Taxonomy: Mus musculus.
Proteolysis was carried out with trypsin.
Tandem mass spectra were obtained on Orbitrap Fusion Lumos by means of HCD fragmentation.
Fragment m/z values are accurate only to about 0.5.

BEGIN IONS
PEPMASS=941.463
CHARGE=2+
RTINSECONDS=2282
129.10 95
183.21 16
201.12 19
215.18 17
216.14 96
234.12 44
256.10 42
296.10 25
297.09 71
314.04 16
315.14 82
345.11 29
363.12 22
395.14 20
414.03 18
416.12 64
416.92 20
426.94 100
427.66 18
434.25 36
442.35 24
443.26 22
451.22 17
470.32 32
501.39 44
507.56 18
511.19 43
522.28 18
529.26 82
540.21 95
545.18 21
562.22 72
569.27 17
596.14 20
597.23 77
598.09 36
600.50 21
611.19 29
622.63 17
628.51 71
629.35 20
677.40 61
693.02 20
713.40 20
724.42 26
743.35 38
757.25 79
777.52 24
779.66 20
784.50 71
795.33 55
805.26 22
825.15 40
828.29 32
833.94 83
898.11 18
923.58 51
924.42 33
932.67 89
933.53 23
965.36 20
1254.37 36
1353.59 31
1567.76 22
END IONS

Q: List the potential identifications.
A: SKVTLVDSSC[+57.0215]KDQAESK (firm, 99%)

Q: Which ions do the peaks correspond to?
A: y1-H2O 129.10; b2 216.14; y2 234.12; b3-H2O 297.09; b3 315.14; y3-H2O 345.11; y3 363.12; b4 416.12; y4 434.25; b5-H2O 511.19; b5 529.26; y5-NH3 545.18; y5 562.22; a6 600.50; b6-NH3 611.19; b6 628.51; b6 isotope 629.35; y6 or y12++ 677.40; b7 743.35; y14++ 784.50; y7 805.26; y15++ 833.94; y16++ 898.11; precursor-H2O++ 932.67; y8 965.36; y11 1254.37; y12 1353.59; y14 1567.76

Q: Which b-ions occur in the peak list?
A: b2, b3, b4, b5, b6 and b7.

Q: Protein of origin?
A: Melanoma-associated antigen B4 (Mageb4, A2A9R3), residues 351 to 367.

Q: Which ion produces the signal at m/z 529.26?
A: The peak at m/z 529.26 comes from b5, that is, the first 5 residues (SKVTL), charge 1+.